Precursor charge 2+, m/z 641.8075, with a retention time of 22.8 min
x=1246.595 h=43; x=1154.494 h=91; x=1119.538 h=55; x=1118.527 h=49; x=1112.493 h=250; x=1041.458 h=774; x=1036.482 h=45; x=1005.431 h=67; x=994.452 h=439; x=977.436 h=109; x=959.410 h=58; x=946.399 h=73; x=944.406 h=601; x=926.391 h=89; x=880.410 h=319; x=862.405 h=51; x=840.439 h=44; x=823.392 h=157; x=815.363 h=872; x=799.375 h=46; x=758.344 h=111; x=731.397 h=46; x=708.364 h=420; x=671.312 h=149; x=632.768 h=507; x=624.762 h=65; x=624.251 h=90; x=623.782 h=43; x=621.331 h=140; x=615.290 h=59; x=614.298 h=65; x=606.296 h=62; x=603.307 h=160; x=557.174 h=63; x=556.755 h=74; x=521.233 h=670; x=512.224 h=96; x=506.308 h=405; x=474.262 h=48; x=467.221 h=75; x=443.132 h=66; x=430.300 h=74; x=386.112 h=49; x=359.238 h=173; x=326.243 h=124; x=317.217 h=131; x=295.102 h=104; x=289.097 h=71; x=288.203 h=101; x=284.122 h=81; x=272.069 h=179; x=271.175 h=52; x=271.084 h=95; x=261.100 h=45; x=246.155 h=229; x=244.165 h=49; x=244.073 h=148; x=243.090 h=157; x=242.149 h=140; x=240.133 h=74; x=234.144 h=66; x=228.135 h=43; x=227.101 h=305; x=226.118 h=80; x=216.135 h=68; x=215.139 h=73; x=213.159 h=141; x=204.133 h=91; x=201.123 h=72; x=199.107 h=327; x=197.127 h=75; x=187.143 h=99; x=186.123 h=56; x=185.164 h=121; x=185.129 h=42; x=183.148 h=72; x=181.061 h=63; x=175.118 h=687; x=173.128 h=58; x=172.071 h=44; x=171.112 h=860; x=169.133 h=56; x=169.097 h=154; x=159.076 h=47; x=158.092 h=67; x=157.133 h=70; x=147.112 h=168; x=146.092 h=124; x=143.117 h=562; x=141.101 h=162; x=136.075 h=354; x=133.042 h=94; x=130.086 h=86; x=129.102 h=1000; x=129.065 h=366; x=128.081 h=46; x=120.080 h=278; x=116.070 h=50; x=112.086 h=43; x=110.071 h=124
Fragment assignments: 112.086 [R-NH3 immonium], 120.080 [F immonium], 136.075 [Y immonium], 141.101 [AP-CO internal], 143.117 [a(2)], 158.092 [y(1)-NH3], 169.097 [AP internal], 171.112 [b(2)], 175.118 [y(1)], 199.107 [PE-CO internal], 227.101 [PE internal], 242.149 [b(3)], 284.122 [PEG internal], 467.221 [y(3)], 512.224 [y(9)-H2O++], 521.233 [y(9)++], 556.755 [y(10)++], 671.312 [y(5)], 758.344 [y(6)], 815.363 [y(7)], 926.391 [y(8)-H2O], 944.406 [y(8)], 1041.458 [y(9)], 1112.493 [y(10)]
First choice: AVAPEGSGFYER
P(correct): 99%
Mods: none | Calculated monoisotopic mass: 1281.5990 Da | Precursor mass error: +1.2 ppm | Matched intensity: 46% | Bond coverage: 8 of 11 | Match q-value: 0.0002

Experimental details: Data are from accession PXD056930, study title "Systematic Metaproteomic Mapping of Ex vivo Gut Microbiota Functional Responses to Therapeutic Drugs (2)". Sample conditions: organism: human gut metagenome; material: feces (ex vivo cultured gut microbiota). The protease used was trypsin. MS2 spectra: HCD, acquired on Orbitrap Exploris 480.